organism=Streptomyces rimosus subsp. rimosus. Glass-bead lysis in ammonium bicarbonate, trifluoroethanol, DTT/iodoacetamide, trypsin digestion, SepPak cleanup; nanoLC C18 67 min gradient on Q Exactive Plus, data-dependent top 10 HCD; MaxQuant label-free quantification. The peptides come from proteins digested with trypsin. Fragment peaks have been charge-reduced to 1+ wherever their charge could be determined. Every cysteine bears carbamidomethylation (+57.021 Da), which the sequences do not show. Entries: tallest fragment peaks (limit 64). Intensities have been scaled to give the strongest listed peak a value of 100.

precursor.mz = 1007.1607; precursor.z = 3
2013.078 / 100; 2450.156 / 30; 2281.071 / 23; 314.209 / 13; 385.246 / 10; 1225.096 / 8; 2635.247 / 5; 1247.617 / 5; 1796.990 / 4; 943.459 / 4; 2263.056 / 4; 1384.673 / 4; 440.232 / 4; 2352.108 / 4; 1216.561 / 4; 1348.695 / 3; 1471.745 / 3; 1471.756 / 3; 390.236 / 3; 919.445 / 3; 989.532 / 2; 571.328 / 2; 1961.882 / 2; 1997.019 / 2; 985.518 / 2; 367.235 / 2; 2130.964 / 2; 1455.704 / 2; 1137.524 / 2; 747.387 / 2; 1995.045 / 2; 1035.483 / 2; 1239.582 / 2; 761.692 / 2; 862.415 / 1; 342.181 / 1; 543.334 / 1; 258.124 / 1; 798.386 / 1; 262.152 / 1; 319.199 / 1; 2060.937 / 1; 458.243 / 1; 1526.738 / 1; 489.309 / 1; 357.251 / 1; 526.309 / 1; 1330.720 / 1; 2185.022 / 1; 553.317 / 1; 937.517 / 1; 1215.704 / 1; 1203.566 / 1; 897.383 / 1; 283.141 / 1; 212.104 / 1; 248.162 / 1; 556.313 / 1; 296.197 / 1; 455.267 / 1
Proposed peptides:
1. SIIAWPAPNAQNTEAAHGSALGDEEVAATK (confidence 0.99)
Mods: none
Monoisotopic mass: 3018.4683 Da
Precursor error: -2.7 ppm
Species: Streptomyces rimosus
Measured neutral mass: 3018.460 Da
Order not shown by the fragments: S1-I3, P8-N9, A10-E14, G18-L21, T29-K30
Fragment annotation:
2013.078 / 100 = ?; 2450.156 / 30 = ?; 2281.071 / 23 = y23; 314.209 / 13 = b3; 385.246 / 10 = b4; 1225.096 / 8 = y25++; 2635.247 / 5 = y26; 1247.617 / 5 = y13; 1796.990 / 4 = ?; 943.459 / 4 = ?; 2263.056 / 4 = y23-H2O; 1384.673 / 4 = y14; 440.232 / 4 = ?; 2352.108 / 4 = y24; 1216.561 / 4 = y25-NH3++; 1348.695 / 3 = ?; 1471.745 / 3 = ?; 1471.756 / 3 = ?; 390.236 / 3 = y4; 919.445 / 3 = y9; 989.532 / 2 = ?; 571.328 / 2 = b5; 1961.882 / 2 = ?; 1997.019 / 2 = ?; 985.518 / 2 = ?; 367.235 / 2 = b4-H2O; 2130.964 / 2 = ?; 1455.704 / 2 = y15; 1137.524 / 2 = ?; 747.387 / 2 = y7; 1995.045 / 2 = ?; 1035.483 / 2 = y21++; 1239.582 / 2 = ?; 761.692 / 2 = ?; 862.415 / 1 = y8; 342.181 / 1 = ?; 543.334 / 1 = a5; 258.124 / 1 = ?; 798.386 / 1 = ?; 262.152 / 1 = ?; 319.199 / 1 = y3; 2060.937 / 1 = ?; 458.243 / 1 = ?; 1526.738 / 1 = y16; 489.309 / 1 = y5; 357.251 / 1 = a4; 526.309 / 1 = ?; 1330.720 / 1 = ?; 2185.022 / 1 = ?; 553.317 / 1 = b5-H2O; 937.517 / 1 = ?; 1215.704 / 1 = ?; 1203.566 / 1 = ?; 897.383 / 1 = ?; 283.141 / 1 = int(APN); 212.104 / 1 = ?; 248.162 / 1 = y2; 556.313 / 1 = ?; 296.197 / 1 = b3-H2O; 455.267 / 1 = ?